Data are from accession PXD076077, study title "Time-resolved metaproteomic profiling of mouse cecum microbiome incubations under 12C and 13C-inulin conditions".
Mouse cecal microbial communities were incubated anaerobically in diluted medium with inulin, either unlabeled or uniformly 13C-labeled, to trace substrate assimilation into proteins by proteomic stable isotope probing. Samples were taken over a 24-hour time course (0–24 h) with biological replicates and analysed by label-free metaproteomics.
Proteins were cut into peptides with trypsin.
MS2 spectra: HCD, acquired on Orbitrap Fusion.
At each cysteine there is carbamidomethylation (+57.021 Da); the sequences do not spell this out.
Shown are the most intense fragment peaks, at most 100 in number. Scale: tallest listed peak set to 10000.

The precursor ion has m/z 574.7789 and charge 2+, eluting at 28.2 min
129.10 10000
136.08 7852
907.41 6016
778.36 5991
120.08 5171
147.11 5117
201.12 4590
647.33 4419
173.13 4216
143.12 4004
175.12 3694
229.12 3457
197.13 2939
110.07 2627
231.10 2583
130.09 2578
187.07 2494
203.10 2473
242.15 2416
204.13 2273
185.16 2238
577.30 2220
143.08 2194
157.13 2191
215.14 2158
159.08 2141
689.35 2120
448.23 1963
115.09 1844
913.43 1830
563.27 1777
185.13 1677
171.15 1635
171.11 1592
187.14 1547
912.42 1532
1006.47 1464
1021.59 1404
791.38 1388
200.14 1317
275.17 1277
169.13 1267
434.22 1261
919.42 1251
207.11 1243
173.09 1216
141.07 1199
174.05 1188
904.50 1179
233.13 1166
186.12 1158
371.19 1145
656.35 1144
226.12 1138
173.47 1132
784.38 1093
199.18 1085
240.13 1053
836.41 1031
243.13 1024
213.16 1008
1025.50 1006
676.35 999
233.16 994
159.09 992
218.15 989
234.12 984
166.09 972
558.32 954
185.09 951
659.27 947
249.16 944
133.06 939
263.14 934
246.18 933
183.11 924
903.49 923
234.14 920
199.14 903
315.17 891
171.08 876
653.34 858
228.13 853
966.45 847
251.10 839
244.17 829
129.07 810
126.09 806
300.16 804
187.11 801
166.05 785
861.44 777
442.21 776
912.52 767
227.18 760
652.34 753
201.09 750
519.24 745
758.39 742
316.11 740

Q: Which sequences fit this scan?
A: AAVEMAQSWR
Assignment confidence: confident

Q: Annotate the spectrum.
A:
- 115.09: a2
- 143.08: b2
- 159.09: imm W
- 175.12: y1
- 242.15: b3
- 371.19: b4
- 448.23: y3
- 647.33: y5
- 778.36: y6
- 907.41: y7
- 1006.47: y8